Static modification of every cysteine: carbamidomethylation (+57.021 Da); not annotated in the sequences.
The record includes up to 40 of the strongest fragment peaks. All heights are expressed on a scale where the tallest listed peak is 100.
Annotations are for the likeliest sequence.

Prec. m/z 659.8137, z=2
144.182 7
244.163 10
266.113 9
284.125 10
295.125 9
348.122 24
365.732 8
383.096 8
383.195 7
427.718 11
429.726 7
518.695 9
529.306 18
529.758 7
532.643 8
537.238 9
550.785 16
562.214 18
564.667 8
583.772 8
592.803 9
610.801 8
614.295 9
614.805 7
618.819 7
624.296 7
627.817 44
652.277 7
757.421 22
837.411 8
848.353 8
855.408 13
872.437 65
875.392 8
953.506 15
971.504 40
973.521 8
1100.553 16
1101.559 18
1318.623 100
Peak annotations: 244.163 y2 +PK, 529.306 y4 +ER, 757.421 y6 +VE, 872.437 y7 +D, 971.504 y8 +V, 1100.553 y9 +E, 550.785 y9^2, 624.296 y10^2 +M[+15.9949], 348.122 b3 +AM[+15.9949]E, 562.214 b5 +VD, 855.408 y7-NH3, 427.718 y7-H2O^2, 953.506 y8-H2O, 627.817 parent-CH4SO^2, 1318.623 parent, 1101.559 y9 isotope
Top hit: AM[+15.9949]EVDVEERPK - 0.99
Modified residues: oxidation on M2
Formula: C54H91N15O21S
Precursor error: -8.0 ppm
Explained intensity: 69%
Bonds covered: 7 of 10
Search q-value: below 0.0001
Protein match: Nucleolar protein 16 (NOP16, Q5E996)
Order taken from the database: V6-E7, E8-R9, P10-K11

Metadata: Origin (species): Bos taurus. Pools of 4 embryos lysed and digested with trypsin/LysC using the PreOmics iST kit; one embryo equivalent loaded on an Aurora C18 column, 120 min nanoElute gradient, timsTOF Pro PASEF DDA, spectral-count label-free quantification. Sample conditions: material: pool of 4 embryos; time: blastocyst. The proteins had been digested by trypsin. The instrument used was timsTOF.